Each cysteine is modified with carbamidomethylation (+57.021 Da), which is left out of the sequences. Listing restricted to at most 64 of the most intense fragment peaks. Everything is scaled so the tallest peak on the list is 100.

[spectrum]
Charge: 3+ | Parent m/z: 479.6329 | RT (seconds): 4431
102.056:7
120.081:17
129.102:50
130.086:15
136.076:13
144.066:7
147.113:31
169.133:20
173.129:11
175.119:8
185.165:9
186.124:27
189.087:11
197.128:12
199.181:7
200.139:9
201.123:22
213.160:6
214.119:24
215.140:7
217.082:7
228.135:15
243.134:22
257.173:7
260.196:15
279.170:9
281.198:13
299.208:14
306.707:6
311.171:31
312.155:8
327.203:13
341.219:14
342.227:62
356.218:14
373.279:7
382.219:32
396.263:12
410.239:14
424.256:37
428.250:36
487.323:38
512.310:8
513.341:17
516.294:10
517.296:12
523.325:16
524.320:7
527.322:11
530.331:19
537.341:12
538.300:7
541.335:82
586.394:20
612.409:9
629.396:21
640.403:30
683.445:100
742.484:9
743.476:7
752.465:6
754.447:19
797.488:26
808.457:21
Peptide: GKIEIVNPVNLIK (confident)
Formula: C66H117N17O18
Calculated mass: 1435.8762 Da
Bond coverage: 11 of 12
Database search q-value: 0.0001
From protein: 60S acidic ribosomal protein P0 (GL50803_0017054, A8BNT0)
Taxon: Giardia intestinalis
Neutral mass: 1435.877 Da
Residues the ladder does not order: G1-K2
Peak labels:
y6: 683.45
b5: 541.34
y6²⁺: 342.23
y1-H2O: 129.10
y4: 487.32
int. IVNP: 424.26
b4: 428.25
y1: 147.11
int. VNP: 311.17
b6: 640.40
b2: 186.12
y7: 797.49
int. VN: 214.12
int. IE: 243.13
y5: 586.39
int. PV-CO: 169.13
b7: 754.45
a5: 513.34
b5-H2O: 523.33
int. NL: 228.14
y1-NH3: 130.09
y2: 260.20
int. NLI: 341.22
b3: 299.21
b4-H2O: 410.24
int. IEI: 356.22
b3-H2O: 281.20
int. IVN: 327.20
int. PVNLI: 537.34
int. PV: 197.13
int. IV-CO: 185.17
int. NL-CO: 200.14
a6: 612.41
int. IE-CO: 215.14
y3: 373.28
imm. E: 102.06
int. IV: 213.16

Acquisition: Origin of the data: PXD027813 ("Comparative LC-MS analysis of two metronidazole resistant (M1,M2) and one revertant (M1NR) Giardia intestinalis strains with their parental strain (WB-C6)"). Sample origin: Giardia lamblia ATCC 50803. Experimental condition: material: trophozoite cells; medium: TYI-S-33; strain: WB-C6; genotype: parental, metronidazole sensitive. Protein cleavage by trypsin. Measured on Q Exactive Plus (HCD).